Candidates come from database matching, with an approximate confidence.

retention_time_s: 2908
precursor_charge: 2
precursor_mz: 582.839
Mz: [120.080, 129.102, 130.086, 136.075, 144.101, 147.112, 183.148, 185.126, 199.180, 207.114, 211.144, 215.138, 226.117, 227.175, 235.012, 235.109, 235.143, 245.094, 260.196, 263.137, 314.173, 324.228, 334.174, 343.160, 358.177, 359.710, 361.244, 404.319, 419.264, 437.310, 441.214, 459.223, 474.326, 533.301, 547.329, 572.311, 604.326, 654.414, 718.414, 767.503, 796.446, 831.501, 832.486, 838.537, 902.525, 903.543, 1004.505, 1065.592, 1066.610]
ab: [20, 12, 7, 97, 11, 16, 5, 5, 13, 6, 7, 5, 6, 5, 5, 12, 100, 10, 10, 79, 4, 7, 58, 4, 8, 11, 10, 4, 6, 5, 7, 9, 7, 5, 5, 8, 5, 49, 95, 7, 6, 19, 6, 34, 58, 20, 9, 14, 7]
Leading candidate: VYALPM(ox)LTIK
ID confidence: near certain
Chemical formula: C55H93N11O14S
Cleavages seen: 8 of 9
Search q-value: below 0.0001
Source protein: Leucine--tRNA ligase (lars-1, Q09996)
Residues: 373-382
Species: Caenorhabditis elegans
Precursor neutral mass: 1163.663 Da
Residues the ladder does not order: P5-M6
Peaks accounted for:
129.102 → y1-H2O
130.086 → y1-NH3
136.075 → Y immonium
147.112 → y1
183.148 → int(LP-CO)
185.126 → int(AL)
207.114 → int(YA-CO)
211.144 → int(LP)
215.138 → int(LT)
235.109 → int(YA)
235.143 → a2
245.094 → int(PM(ox))
260.196 → y2
263.137 → b2
334.174 → b3
358.177 → int(LPM(ox))
359.710 → y6++
361.244 → y3
459.223 → int(PM(ox)LT)
474.326 → y4
533.301 → y9++
572.311 → int(PM(ox)LTI)
654.414 → y6-CH4SO
718.414 → y6
767.503 → y7-CH4SO
831.501 → y7
838.537 → y8-CH4SO
1065.592 → y9

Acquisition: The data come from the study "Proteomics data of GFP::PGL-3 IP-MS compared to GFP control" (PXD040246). The sample was sourced from Caenorhabditis elegans. Experimental condition: material: embryos; treatment: heat stress (26 °C); extract: GFP-Trap immunoprecipitation. Enzyme: trypsin. Fragment spectra were generated by HCD and measured on Orbitrap Exploris 480.